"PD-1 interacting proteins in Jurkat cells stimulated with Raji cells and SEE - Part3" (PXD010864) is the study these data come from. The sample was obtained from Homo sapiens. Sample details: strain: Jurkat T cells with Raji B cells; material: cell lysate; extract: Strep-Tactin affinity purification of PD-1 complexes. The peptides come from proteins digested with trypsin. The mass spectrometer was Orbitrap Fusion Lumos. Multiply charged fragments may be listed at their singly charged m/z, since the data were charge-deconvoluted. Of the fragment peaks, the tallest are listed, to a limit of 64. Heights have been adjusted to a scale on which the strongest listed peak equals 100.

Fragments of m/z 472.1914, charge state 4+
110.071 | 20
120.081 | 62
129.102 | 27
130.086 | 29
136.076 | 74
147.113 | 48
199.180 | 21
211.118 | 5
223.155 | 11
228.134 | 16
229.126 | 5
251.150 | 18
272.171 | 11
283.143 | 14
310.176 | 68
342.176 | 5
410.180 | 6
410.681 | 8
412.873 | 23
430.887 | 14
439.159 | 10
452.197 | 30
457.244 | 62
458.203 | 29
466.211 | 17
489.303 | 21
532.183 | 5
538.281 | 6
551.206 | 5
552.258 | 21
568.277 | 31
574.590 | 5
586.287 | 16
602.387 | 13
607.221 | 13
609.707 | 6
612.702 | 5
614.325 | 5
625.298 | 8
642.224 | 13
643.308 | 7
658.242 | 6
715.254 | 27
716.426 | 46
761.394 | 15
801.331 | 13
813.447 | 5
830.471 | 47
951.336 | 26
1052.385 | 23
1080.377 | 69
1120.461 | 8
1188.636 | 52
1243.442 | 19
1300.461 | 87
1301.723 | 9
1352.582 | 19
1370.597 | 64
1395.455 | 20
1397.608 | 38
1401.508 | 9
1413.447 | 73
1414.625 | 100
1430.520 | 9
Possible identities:
#1 NPDDITQEEYGEFYK + a calcium ion in place of two protons (+37.947 Da) (site open) (confidence 0.90)
Observed mass: 1884.736 Da
Marked peaks:
mz,ion
120.081,F immonium
129.102,y1-H2O
130.086,y1-NH3
136.076,Y immonium
147.113,y1
229.126,y3 2+
310.176,y2
457.244,y3
568.277,y4-H2O
586.287,y4
625.298,y5-H2O
643.308,y5
951.336,b8
1052.385,a9
1080.377,b9
1243.442,b10
1300.461,b11